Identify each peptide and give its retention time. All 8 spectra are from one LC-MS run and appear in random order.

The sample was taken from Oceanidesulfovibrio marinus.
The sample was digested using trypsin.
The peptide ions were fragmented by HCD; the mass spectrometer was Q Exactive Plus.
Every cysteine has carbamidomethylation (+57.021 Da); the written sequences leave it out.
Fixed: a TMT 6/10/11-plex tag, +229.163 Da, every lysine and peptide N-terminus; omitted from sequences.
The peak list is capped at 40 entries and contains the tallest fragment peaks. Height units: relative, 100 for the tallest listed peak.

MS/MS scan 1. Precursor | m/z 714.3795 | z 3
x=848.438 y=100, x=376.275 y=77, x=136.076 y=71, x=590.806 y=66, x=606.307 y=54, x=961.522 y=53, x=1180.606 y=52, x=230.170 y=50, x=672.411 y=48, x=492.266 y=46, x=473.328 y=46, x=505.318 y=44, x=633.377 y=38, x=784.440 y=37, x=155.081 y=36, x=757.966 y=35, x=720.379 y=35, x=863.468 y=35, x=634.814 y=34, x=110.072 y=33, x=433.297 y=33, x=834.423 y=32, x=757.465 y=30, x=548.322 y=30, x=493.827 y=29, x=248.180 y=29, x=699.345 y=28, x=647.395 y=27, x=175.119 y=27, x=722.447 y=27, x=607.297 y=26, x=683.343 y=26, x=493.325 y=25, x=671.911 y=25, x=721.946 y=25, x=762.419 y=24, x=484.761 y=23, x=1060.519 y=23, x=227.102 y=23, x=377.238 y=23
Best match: M(+15.99)ETIQIPGYTEQEK [near certain, 99%]
Peak identities:
x=848.438 y=100 b5, x=376.275 y=77 y1, x=136.076 y=71 immonium Y, x=590.806 y=66 y8 2+, x=606.307 y=54 n/a, x=961.522 y=53 b6, x=1180.606 y=52 y8, x=230.170 y=50 intact tag, x=672.411 y=48 n/a, x=492.266 y=46 n/a, x=473.328 y=46 n/a, x=505.318 y=44 y2, x=633.377 y=38 y3, x=784.440 y=37 b5-CH4SO, x=155.081 y=36 internal PG, x=757.966 y=35 n/a, x=720.379 y=35 b4, x=863.468 y=35 y5, x=634.814 y=34 n/a, x=110.072 y=33 n/a, x=433.297 y=33 n/a, x=834.423 y=32 n/a, x=757.465 y=30 n/a, x=548.322 y=30 n/a, x=493.827 y=29 n/a, x=248.180 y=29 n/a, x=699.345 y=28 n/a, x=647.395 y=27 n/a, x=175.119 y=27 n/a, x=722.447 y=27 n/a, x=607.297 y=26 b3, x=683.343 y=26 n/a, x=493.325 y=25 n/a, x=671.911 y=25 n/a, x=721.946 y=25 n/a, x=762.419 y=24 y4, x=484.761 y=23 n/a, x=1060.519 y=23 n/a, x=227.102 y=23 n/a, x=377.238 y=23 n/a
RT (min): 36.5

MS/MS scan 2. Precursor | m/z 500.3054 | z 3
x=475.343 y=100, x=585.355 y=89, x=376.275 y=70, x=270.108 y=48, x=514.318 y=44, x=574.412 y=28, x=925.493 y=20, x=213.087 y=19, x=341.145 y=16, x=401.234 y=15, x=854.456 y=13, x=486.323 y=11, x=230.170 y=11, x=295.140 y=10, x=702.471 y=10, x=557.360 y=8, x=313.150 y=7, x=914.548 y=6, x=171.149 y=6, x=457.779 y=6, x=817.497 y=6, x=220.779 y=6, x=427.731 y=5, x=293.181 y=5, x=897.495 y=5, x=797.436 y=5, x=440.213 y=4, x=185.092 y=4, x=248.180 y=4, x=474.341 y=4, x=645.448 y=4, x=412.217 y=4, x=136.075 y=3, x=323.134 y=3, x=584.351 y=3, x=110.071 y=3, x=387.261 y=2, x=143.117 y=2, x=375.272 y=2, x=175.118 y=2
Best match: GNLAPDGAVVK [near certain, 99%]
Peak identities:
x=475.343 y=100 y2, x=585.355 y=89 b4, x=376.275 y=70 y1, x=270.108 y=48 internal PDG, x=514.318 y=44 b3, x=574.412 y=28 y3, x=925.493 y=20 b8, x=213.087 y=19 internal PD, x=341.145 y=16 internal APDG, x=401.234 y=15 b2, x=854.456 y=13 b7, x=486.323 y=11 a3, x=230.170 y=11 intact tag, x=295.140 y=10 n/a, x=702.471 y=10 y5, x=557.360 y=8 a4, x=313.150 y=7 n/a, x=914.548 y=6 y7, x=171.149 y=6 n/a, x=457.779 y=6 y7 2+, x=817.497 y=6 y6, x=220.779 y=6 n/a, x=427.731 y=5 n/a, x=293.181 y=5 n/a, x=897.495 y=5 a8, x=797.436 y=5 b6, x=440.213 y=4 internal PDGAV, x=185.092 y=4 internal PD-CO, x=248.180 y=4 n/a, x=474.341 y=4 n/a, x=645.448 y=4 y4, x=412.217 y=4 n/a, x=136.075 y=3 n/a, x=323.134 y=3 n/a, x=584.351 y=3 n/a, x=110.071 y=3 n/a, x=387.261 y=2 n/a, x=143.117 y=2 n/a, x=375.272 y=2 n/a, x=175.118 y=2 n/a
RT (min): 28.9

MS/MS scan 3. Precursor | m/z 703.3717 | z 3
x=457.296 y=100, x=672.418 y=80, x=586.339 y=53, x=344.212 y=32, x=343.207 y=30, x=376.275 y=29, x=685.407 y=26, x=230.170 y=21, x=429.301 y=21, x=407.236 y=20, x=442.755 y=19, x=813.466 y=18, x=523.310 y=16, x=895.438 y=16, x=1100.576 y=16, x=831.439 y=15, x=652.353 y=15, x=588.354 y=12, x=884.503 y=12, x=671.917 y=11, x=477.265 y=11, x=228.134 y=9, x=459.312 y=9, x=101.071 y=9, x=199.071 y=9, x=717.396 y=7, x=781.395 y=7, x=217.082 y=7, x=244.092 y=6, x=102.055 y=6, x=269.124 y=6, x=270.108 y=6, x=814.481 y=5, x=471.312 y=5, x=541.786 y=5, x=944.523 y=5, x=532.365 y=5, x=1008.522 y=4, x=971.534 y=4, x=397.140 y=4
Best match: GALDVQASEINEEM(+15.99)K [near certain, 99%]
Peak identities:
x=457.296 y=100 n/a, x=672.418 y=80 n/a, x=586.339 y=53 b4, x=344.212 y=32 n/a, x=343.207 y=30 n/a, x=376.275 y=29 y1, x=685.407 y=26 b5, x=230.170 y=21 intact tag, x=429.301 y=21 n/a, x=407.236 y=20 n/a, x=442.755 y=19 n/a, x=813.466 y=18 b6, x=523.310 y=16 y2, x=895.438 y=16 y5, x=1100.576 y=16 b9, x=831.439 y=15 y5-CH4SO, x=652.353 y=15 y3, x=588.354 y=12 y3-CH4SO, x=884.503 y=12 b7, x=671.917 y=11 n/a, x=477.265 y=11 n/a, x=228.134 y=9 n/a, x=459.312 y=9 y2-CH4SO, x=101.071 y=9 immonium Q, x=199.071 y=9 n/a, x=717.396 y=7 y4-CH4SO, x=781.395 y=7 y4, x=217.082 y=7 n/a, x=244.092 y=6 n/a, x=102.055 y=6 immonium E, x=269.124 y=6 n/a, x=270.108 y=6 n/a, x=814.481 y=5 n/a, x=471.312 y=5 b3, x=541.786 y=5 n/a, x=944.523 y=5 y6-CH4SO, x=532.365 y=5 n/a, x=1008.522 y=4 y6, x=971.534 y=4 b8, x=397.140 y=4 n/a
RT (min): 31.0

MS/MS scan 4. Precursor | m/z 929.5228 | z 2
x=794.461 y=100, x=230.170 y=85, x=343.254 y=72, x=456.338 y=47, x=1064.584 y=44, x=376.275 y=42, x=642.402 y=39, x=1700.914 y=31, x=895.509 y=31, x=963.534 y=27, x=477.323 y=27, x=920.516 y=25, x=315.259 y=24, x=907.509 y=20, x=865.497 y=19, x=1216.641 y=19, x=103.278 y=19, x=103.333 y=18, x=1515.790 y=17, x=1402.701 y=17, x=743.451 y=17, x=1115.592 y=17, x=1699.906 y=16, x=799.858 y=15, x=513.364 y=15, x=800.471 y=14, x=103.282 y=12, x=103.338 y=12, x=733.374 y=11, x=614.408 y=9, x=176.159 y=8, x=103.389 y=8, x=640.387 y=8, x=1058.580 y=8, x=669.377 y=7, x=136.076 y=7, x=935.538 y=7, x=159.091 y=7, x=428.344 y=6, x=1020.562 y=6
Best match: LLGETGYTPGYTK [near certain, 99%]
Peak identities:
x=794.461 y=100 y5, x=230.170 y=85 intact tag, x=343.254 y=72 b1, x=456.338 y=47 b2, x=1064.584 y=44 b8, x=376.275 y=42 y1, x=642.402 y=39 b4, x=1700.914 y=31 n/a, x=895.509 y=31 y6, x=963.534 y=27 b7, x=477.323 y=27 y2, x=920.516 y=25 prec-H2O 2+, x=315.259 y=24 a1, x=907.509 y=20 n/a, x=865.497 y=19 n/a, x=1216.641 y=19 y9, x=103.278 y=19 n/a, x=103.333 y=18 n/a, x=1515.790 y=17 y12, x=1402.701 y=17 y11, x=743.451 y=17 b5, x=1115.592 y=17 y8, x=1699.906 y=16 n/a, x=799.858 y=15 n/a, x=513.364 y=15 b3, x=800.471 y=14 b6, x=103.282 y=12 n/a, x=103.338 y=12 n/a, x=733.374 y=11 n/a, x=614.408 y=9 a4, x=176.159 y=8 n/a, x=103.389 y=8 n/a, x=640.387 y=8 y3, x=1058.580 y=8 y7, x=669.377 y=7 n/a, x=136.076 y=7 immonium Y, x=935.538 y=7 a7, x=159.091 y=7 n/a, x=428.344 y=6 a2, x=1020.562 y=6 n/a
RT (min): 38.7

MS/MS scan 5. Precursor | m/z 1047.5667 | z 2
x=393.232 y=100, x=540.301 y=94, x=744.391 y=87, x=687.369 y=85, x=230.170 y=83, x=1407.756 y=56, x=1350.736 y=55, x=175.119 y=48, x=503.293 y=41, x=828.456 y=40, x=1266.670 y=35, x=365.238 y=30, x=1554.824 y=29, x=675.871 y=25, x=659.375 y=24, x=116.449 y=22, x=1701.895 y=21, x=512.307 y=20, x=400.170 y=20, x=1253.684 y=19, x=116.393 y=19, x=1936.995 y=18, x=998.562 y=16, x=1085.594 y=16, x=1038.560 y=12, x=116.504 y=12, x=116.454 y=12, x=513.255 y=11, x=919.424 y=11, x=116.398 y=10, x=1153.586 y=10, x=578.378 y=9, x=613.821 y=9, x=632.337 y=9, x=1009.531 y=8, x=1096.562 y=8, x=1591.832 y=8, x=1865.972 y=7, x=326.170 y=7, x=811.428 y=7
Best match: YFFGPPASGLPVETQVR [near certain, 99%]
Peak identities:
x=393.232 y=100 b1, x=540.301 y=94 b2, x=744.391 y=87 b4, x=687.369 y=85 b3, x=230.170 y=83 intact tag, x=1407.756 y=56 y14, x=1350.736 y=55 y13, x=175.119 y=48 y1, x=503.293 y=41 y4, x=828.456 y=40 y7, x=1266.670 y=35 b10, x=365.238 y=30 a1, x=1554.824 y=29 y15, x=675.871 y=25 y13 2+, x=659.375 y=24 a3, x=116.449 y=22 n/a, x=1701.895 y=21 y16, x=512.307 y=20 a2, x=400.170 y=20 n/a, x=1253.684 y=19 y12, x=116.393 y=19 n/a, x=1936.995 y=18 n/a, x=998.562 y=16 y9, x=1085.594 y=16 y10, x=1038.560 y=12 prec-H2O 2+, x=116.504 y=12 n/a, x=116.454 y=12 n/a, x=513.255 y=11 n/a, x=919.424 y=11 n/a, x=116.398 y=10 n/a, x=1153.586 y=10 b9, x=578.378 y=9 n/a, x=613.821 y=9 n/a, x=632.337 y=9 y5, x=1009.531 y=8 b7, x=1096.562 y=8 b8, x=1591.832 y=8 b13, x=1865.972 y=7 n/a, x=326.170 y=7 internal PVE, x=811.428 y=7 y7-NH3
RT (min): 50.4

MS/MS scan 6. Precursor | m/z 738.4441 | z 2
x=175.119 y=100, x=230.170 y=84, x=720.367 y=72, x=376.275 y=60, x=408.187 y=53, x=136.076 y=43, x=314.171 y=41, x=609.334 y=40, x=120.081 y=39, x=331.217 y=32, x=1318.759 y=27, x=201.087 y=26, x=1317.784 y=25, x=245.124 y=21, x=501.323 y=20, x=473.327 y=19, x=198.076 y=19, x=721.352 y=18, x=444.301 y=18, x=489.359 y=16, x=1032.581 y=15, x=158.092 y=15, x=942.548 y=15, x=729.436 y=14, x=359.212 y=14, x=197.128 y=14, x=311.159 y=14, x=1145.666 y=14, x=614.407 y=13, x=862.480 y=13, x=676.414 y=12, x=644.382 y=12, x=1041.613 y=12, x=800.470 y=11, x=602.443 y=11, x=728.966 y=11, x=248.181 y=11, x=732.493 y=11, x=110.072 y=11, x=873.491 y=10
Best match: TLGLGEAAVFLR [near certain, 99%]
Peak identities:
x=175.119 y=100 y1, x=230.170 y=84 intact tag, x=720.367 y=72 n/a, x=376.275 y=60 n/a, x=408.187 y=53 n/a, x=136.076 y=43 n/a, x=314.171 y=41 n/a, x=609.334 y=40 n/a, x=120.081 y=39 immonium F, x=331.217 y=32 b1, x=1318.759 y=27 n/a, x=201.087 y=26 n/a, x=1317.784 y=25 n/a, x=245.124 y=21 n/a, x=501.323 y=20 b3, x=473.327 y=19 a3, x=198.076 y=19 n/a, x=721.352 y=18 n/a, x=444.301 y=18 b2, x=489.359 y=16 n/a, x=1032.581 y=15 y10, x=158.092 y=15 y1-NH3, x=942.548 y=15 b8, x=729.436 y=14 prec-H2O 2+, x=359.212 y=14 n/a, x=197.128 y=14 n/a, x=311.159 y=14 n/a, x=1145.666 y=14 y11, x=614.407 y=13 b4, x=862.480 y=13 y8, x=676.414 y=12 y6, x=644.382 y=12 n/a, x=1041.613 y=12 b9, x=800.470 y=11 b6, x=602.443 y=11 n/a, x=728.966 y=11 n/a, x=248.181 y=11 n/a, x=732.493 y=11 n/a, x=110.072 y=11 n/a, x=873.491 y=10 n/a
RT (min): 51.4

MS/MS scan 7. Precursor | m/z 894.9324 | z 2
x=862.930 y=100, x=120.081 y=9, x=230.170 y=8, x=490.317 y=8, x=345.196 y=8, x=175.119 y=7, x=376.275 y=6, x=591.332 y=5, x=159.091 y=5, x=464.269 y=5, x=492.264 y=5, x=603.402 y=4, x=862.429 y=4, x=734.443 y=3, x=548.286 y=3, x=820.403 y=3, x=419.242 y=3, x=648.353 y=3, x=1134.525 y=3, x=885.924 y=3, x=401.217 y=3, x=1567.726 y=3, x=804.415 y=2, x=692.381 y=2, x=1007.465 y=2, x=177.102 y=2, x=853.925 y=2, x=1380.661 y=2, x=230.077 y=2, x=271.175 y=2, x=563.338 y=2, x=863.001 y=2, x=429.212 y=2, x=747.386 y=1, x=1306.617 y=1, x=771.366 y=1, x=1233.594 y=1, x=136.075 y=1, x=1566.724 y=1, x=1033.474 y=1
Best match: DFVTM(+15.99)CLEEMLR [near certain, 99%]
Peak identities:
x=862.930 y=100 prec-CH4SO 2+, x=120.081 y=9 immonium F, x=230.170 y=8 intact tag, x=490.317 y=8 n/a, x=345.196 y=8 b1, x=175.119 y=7 y1, x=376.275 y=6 n/a, x=591.332 y=5 b3, x=159.091 y=5 n/a, x=464.269 y=5 a2, x=492.264 y=5 b2, x=603.402 y=4 n/a, x=862.429 y=4 n/a, x=734.443 y=3 n/a, x=548.286 y=3 y4, x=820.403 y=3 n/a, x=419.242 y=3 y3, x=648.353 y=3 n/a, x=1134.525 y=3 y9-CH4SO, x=885.924 y=3 prec-H2O 2+, x=401.217 y=3 n/a, x=1567.726 y=3 n/a, x=804.415 y=2 n/a, x=692.381 y=2 b4, x=1007.465 y=2 n/a, x=177.102 y=2 n/a, x=853.925 y=2 n/a, x=1380.661 y=2 y11-CH4SO, x=230.077 y=2 n/a, x=271.175 y=2 y2-NH3, x=563.338 y=2 a3, x=863.001 y=2 n/a, x=429.212 y=2 n/a, x=747.386 y=1 n/a, x=1306.617 y=1 b9-CH4SO, x=771.366 y=1 n/a, x=1233.594 y=1 y10-CH4SO, x=136.075 y=1 n/a, x=1566.724 y=1 n/a, x=1033.474 y=1 y8-CH4SO
RT (min): 55.5

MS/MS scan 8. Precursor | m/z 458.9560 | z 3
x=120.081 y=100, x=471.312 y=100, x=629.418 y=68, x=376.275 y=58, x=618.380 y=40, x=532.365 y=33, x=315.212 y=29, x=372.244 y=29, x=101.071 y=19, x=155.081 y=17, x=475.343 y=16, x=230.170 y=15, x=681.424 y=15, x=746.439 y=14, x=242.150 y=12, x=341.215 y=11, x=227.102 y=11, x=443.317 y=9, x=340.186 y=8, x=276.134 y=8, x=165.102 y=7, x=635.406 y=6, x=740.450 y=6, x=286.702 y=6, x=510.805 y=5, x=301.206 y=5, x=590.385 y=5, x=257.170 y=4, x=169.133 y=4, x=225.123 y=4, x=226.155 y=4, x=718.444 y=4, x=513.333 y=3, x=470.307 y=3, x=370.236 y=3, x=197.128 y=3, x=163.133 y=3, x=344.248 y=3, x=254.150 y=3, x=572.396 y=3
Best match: AAVFQPGVK [near certain, 99%]
Peak identities:
x=120.081 y=100 immonium F, x=471.312 y=100 b3, x=629.418 y=68 y4, x=376.275 y=58 y1, x=618.380 y=40 b4, x=532.365 y=33 y3, x=315.212 y=29 y4 2+, x=372.244 y=29 b2, x=101.071 y=19 immonium Q, x=155.081 y=17 internal PG, x=475.343 y=16 y2, x=230.170 y=15 intact tag, x=681.424 y=15 n/a, x=746.439 y=14 b5, x=242.150 y=12 n/a, x=341.215 y=11 n/a, x=227.102 y=11 n/a, x=443.317 y=9 a3, x=340.186 y=8 n/a, x=276.134 y=8 internal FQ, x=165.102 y=7 n/a, x=635.406 y=6 n/a, x=740.450 y=6 y5-NH3, x=286.702 y=6 n/a, x=510.805 y=5 n/a, x=301.206 y=5 b1, x=590.385 y=5 a4, x=257.170 y=4 n/a, x=169.133 y=4 n/a, x=225.123 y=4 n/a, x=226.155 y=4 n/a, x=718.444 y=4 a5, x=513.333 y=3 n/a, x=470.307 y=3 n/a, x=370.236 y=3 n/a, x=197.128 y=3 n/a, x=163.133 y=3 n/a, x=344.248 y=3 a2, x=254.150 y=3 internal PGV, x=572.396 y=3 n/a
RT (min): 32.8